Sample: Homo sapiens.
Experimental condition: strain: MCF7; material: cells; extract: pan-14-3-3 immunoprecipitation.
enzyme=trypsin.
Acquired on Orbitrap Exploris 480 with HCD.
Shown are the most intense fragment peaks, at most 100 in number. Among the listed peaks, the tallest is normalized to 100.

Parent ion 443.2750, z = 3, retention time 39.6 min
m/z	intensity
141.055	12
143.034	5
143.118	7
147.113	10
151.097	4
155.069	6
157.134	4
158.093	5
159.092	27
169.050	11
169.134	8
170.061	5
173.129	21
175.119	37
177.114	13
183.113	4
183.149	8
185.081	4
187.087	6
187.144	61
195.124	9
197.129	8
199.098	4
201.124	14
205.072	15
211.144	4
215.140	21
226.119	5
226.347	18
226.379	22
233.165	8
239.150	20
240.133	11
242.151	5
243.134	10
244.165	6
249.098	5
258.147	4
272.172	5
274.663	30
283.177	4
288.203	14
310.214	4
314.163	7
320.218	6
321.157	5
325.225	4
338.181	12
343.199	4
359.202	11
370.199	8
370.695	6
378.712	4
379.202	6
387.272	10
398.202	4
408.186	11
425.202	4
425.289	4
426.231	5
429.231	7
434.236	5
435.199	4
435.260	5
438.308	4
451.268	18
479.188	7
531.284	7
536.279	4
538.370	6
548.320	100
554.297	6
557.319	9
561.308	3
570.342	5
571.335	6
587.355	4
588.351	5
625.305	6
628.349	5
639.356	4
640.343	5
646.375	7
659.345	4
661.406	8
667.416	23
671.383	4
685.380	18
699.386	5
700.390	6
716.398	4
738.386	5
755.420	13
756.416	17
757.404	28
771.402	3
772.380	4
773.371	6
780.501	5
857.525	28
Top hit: TLQKPVLPLYR
Estimated confidence: confident
PTMs: none
Monoisotopic mass: 1326.8024 Da
Precursor mass error: +0.6 ppm
Bond coverage: 8 of 10
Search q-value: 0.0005
Source protein: Dynamin-binding protein (DNMBP, Q6XZF7)
Position in protein: 470-480
Species: Homo sapiens
Residues whose order the peaks leave open: T1-L2, P5-V6
Annotated peaks: y1-NH3 at 158.09 | y1 at 175.12 | a2 at 187.14 | b2-H2O at 197.13 | b2 at 215.14 | y4++ at 274.66 | int(PVL) at 310.21 | y2-NH3 at 321.16 | int(KPV) at 325.23 | y2 at 338.18 | b3 at 343.20 | y3-NH3 at 434.24 | int(KPVL) at 438.31 | y3 at 451.27 | y4 at 548.32 | y5 at 661.41 | b6 at 667.42 | b7 at 780.50 | y7 at 857.53